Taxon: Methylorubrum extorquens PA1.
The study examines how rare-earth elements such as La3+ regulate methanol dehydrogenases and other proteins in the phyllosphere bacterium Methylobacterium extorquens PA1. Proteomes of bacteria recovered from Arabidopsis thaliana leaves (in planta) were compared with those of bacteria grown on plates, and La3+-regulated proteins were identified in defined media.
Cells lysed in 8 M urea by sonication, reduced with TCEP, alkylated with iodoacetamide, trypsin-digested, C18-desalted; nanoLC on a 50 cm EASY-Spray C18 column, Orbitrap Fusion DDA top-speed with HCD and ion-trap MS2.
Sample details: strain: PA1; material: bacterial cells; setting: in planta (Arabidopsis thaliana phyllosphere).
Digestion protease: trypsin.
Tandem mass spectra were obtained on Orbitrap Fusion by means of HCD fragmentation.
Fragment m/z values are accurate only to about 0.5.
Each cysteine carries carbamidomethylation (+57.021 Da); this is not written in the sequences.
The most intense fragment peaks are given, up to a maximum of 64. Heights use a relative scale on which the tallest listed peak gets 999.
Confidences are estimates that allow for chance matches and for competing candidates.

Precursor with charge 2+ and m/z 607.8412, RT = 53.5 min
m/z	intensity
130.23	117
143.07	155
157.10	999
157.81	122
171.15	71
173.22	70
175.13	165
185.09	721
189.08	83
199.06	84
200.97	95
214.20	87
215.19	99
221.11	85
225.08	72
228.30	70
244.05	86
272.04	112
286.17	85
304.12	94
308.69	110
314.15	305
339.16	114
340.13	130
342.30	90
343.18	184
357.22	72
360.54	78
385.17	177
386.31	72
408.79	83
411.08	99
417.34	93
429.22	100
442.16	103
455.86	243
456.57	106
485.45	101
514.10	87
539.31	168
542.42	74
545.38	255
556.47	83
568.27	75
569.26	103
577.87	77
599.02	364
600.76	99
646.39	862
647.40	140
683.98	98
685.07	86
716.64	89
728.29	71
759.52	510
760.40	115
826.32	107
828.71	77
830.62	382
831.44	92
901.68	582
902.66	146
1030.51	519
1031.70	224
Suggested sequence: AIEAALTQIER - very high, 99%
Modifications: none
Chemical formula: C52H91N15O18
Monoisotopic mass: 1213.6667 Da
Precursor mass error: +1.0 ppm
Share of listed intensity explained: 62%
Backbone bonds with an ion: 9 of 10
Taxon: Methylorubrum extorquens
Neutral mass: 1213.668 Da
Explained peaks: 157.10 a2, 646.39 y5, 185.09 b2, 901.68 y8, 1030.51 y9, 759.52 y6, 830.62 y7, 599.02 precursor-18^2, 314.15 b3, 545.38 y4, 1031.70 y9+i, 385.17 b4, 175.13 y1, 902.66 y8+i, 647.40 y5+i, 760.40 y6+i, 569.26 b6, 304.12 y2, 417.34 y3, 831.44 y7+i, 286.17 a3 or y2-18, 357.22 a4